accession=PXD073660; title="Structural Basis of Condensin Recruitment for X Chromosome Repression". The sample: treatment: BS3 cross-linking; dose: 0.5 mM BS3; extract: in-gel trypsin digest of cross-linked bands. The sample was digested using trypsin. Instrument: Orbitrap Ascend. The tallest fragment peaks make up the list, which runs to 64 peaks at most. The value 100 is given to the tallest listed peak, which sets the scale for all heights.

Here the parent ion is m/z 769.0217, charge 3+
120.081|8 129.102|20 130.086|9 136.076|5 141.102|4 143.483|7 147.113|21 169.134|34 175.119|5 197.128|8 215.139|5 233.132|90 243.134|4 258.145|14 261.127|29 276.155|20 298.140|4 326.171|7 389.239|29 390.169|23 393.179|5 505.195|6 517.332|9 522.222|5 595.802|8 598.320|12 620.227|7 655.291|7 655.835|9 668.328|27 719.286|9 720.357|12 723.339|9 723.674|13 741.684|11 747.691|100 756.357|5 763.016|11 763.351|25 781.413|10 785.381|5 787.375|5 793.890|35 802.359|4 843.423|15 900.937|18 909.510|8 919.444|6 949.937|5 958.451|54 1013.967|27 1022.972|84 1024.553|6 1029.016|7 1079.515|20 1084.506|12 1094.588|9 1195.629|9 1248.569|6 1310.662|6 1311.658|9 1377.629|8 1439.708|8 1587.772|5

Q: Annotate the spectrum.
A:
immonium F	120.081
y(1)-H2O	129.102
y(1)-NH3	130.086
y(1)	147.113
b(2)-CH4SO	197.128
internal-LE-CO	215.139
a(2)	233.132
internal-LE	243.134
y(2)-H2O	258.145
b(2)	261.127
y(2)	276.155
b(3)-CH4SO	326.171
y(3)	389.239
b(3)	390.169
internal-KIC[Trioxidation]	393.179
b(4)	505.195
y(4)	517.332
internal-C[Trioxidation]KLE	522.222
y(10)++	598.320
b(5)	620.227
b(6)-CH4SO	655.291
y(11)++	655.835
y(5)	668.328
b(6)	719.286
y(12)++	720.357
precursor-CH4SO+++	747.691
precursor-H2O+++	763.016
precursor-NH3+++	763.351
y(6)	781.413
y(13)-NH3++	785.381
y(13)++	793.890
b(7)-CH4SO	802.359
y(14)++	843.423
y(15)++	900.937
y(7)	909.510
y(16)-NH3++	949.937
y(16)++	958.451
y(17)-H2O++	1013.967
y(17)++	1022.972
y(18)++	1079.515
y(9)	1094.588
y(10)	1195.629
y(11)	1310.662
y(11) isotope	1311.658
y(12)	1439.708

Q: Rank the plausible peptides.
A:
1. M[Oxidation]LEDDVFEDTANKIC[Trioxidation]KLEK (prob. 90%)

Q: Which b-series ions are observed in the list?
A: b2, b3, b4, b5 and b6.